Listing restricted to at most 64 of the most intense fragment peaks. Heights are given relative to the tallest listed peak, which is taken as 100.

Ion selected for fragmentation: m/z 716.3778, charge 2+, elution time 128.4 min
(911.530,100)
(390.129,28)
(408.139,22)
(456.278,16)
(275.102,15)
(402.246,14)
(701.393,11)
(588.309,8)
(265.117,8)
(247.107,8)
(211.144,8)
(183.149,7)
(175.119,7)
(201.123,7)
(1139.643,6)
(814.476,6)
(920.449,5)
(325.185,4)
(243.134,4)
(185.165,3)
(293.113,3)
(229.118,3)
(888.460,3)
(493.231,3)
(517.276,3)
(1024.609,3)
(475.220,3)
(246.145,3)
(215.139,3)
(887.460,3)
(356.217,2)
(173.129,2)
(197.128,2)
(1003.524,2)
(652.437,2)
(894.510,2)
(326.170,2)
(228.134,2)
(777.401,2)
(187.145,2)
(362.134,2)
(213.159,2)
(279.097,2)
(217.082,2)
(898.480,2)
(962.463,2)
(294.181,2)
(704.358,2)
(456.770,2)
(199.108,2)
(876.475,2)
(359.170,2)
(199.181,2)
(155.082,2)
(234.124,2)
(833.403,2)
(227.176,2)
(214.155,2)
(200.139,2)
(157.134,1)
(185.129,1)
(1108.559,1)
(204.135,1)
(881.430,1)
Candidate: EYDIPIIADGGIR
Confidence: near certain, 99%
Chemical formula: C64H102N16O21 | Mass error: +0.4 ppm | Cleavages seen: 9 of 12 | Protein: Inosine-5'-monophosphate dehydrogenase (guaB, O67820) | Residues whose order the peaks leave open: E1-Y2, G10-I12
Identified fragments: 175.119 [y1]; 402.246 [y4]; 517.276 [y5]; 588.309 [y6]; 701.393 [y7]; 814.476 [y8]; 911.530 [y9]; 1024.609 [y10]; 1139.643 [y11]; 293.113 [b2]; 408.139 [b3]; 894.510 [y9-NH3]; 275.102 [b2-H2O]; 390.129 [b3-H2O]; 265.117 [a2]; 157.134 [int IA-CO]; 183.149 [int IP-CO]; 185.129 [int IA]; 199.181 [int II-CO]; 201.123 [int DI-CO]; 211.144 [int IP]; 227.176 [int II]; 228.134 [int GGI]; 229.118 [int DI]; 279.097 [int YD]; 326.170 [int DIP]

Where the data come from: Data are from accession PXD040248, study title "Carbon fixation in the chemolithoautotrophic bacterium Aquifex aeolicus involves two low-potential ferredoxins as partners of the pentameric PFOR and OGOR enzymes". The sample derives from Aquifex aeolicus. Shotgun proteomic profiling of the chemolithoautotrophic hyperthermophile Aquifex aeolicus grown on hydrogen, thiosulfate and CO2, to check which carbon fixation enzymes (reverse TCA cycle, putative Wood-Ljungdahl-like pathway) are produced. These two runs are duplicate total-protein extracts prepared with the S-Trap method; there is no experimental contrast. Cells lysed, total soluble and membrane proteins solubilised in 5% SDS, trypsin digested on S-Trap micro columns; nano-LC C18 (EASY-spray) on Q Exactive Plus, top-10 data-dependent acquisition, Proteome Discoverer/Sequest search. The peptides result from digestion with trypsin. Fragmentation | HCD.